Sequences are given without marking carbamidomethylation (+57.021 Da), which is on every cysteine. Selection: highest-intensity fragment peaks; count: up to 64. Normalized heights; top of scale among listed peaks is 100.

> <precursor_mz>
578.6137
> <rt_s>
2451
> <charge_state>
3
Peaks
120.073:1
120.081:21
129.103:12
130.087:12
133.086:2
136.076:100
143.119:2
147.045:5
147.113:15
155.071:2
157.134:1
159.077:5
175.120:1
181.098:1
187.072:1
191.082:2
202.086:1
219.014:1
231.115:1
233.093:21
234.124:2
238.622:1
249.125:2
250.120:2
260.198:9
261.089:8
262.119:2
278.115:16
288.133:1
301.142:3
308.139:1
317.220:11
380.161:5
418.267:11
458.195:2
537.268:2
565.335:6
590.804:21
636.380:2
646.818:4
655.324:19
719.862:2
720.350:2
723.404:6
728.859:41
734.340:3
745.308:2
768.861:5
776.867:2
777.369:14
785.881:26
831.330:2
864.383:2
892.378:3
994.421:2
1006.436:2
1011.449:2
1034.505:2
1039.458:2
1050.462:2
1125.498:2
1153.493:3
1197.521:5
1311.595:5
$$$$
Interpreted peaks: 147.11 = y1 +K | 260.20 = y2 +L | 317.22 = y3 +G | 418.27 = y4 +T | 565.34 = y5 +F | 636.38 = y6 +A | 723.40 = y7 +S | 590.80 = y11++ | 655.32 = y12++ +E | 728.86 = y13++ +F | 785.88 = y14++ +N | 278.12 = b2 +YN | 129.10 = y1-H2O | 130.09 = y1-NH3 | 646.82 = y12-NH3++ | 719.86 = y13-H2O++ | 720.35 = y13-NH3++ | 776.87 = y14-H2O++ | 777.37 = y14-NH3++ | 261.09 = b2-NH3 | 250.12 = a2 | 159.08 = int SA | 187.07 = int EG | 231.12 = int FT-H2O | 234.12 = int NF-CO | 249.13 = int FT | 262.12 = int NF | 120.08 = imm. F | 136.08 = imm. Y
Candidate peptides:
1. YNFEGRDESAFTGLK 99%
Elemental formula: C77H112N20O26 | Calculated monoisotopic mass: 1732.8057 Da | Bond coverage: 11 of 14 | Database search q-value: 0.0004 | Taxon: Dictyostelium discoideum

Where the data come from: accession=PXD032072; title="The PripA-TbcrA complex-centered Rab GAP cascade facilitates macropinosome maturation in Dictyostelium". Biological source: Dictyostelium discoideum. Protease: trypsin. Instrument = Q Exactive; fragmentation = HCD.